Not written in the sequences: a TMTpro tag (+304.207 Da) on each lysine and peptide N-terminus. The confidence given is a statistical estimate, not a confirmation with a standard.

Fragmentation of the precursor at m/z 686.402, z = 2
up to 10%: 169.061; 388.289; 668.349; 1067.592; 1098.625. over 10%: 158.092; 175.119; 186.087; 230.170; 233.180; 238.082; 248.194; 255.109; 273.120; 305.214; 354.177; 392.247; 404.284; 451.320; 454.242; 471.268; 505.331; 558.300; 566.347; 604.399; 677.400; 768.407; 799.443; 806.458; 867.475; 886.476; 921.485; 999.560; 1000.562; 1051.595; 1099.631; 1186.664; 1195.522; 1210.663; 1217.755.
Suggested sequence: SLEATDK (high, 85%); something else (very low, 15%)
Calculated mass: 1370.7902 Da; Bonds covered: 4 of 6; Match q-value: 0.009; Taxon: Mus musculus; Measured neutral mass: 1370.789 Da; Residues whose order the peaks leave open: E3-T5
Fragment matches: 451.32 y1, 566.35 y2, 867.48 y5, 392.25 b1, 505.33 b2, 806.46 b5, 921.49 b6, 677.40 precursor-H2O++, 305.21 cleaved tag

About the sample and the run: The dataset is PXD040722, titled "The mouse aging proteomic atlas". Organism: Mus musculus. Recorded for this sample: strain: C57BL/6J; genotype: wild type; mixed in run: ages 6, 15, 24 and 30 months. Peptides were produced with trypsin as the protease. Data were collected on Orbitrap Fusion Lumos.